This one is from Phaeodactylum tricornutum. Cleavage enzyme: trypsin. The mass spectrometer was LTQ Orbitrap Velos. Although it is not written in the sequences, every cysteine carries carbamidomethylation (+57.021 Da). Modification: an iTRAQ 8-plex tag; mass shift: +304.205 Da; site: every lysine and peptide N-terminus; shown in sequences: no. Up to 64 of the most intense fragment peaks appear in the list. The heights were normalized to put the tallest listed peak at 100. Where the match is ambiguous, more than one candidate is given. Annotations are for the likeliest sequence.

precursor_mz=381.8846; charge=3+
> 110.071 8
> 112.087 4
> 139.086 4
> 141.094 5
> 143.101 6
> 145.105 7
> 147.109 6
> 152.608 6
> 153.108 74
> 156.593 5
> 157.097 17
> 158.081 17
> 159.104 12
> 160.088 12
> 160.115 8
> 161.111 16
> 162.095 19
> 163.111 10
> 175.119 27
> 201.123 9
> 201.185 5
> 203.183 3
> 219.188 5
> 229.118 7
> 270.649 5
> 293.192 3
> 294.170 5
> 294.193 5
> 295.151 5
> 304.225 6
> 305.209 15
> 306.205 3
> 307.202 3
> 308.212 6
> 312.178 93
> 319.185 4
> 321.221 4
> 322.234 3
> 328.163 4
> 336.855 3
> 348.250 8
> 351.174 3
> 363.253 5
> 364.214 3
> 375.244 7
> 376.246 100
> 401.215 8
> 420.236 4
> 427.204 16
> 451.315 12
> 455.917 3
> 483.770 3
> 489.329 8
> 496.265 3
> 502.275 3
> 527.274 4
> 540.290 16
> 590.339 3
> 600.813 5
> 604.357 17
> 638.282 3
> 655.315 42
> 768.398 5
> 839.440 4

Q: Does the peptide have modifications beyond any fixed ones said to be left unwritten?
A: No, none.

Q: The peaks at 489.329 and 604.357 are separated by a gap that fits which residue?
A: With a residue mass of 115.027, aspartate (D) matches the gap of 115.028.

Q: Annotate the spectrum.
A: 175.119: y1 +R | 312.178: y2 +H | 156.593: y2^2+ | 427.204: y3 +D | 540.290: y4 +L | 270.649: y4^2+ | 655.315: y5 +D | 328.163: y5^2+ | 768.398: y6 +I | 376.246: b1 +A | 489.329: b2 +I | 604.357: b3 +D | 295.151: y2-NH3 | 638.282: y5-NH3 | 348.250: a1 | 201.123: internal ID-CO | 229.118: internal ID | 110.071: Imm-H | 112.087: Imm-R-NH3

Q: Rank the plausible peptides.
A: AIDLDHR (prob. 99%)

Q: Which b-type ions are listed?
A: b1, b2 and b3.

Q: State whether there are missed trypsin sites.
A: None.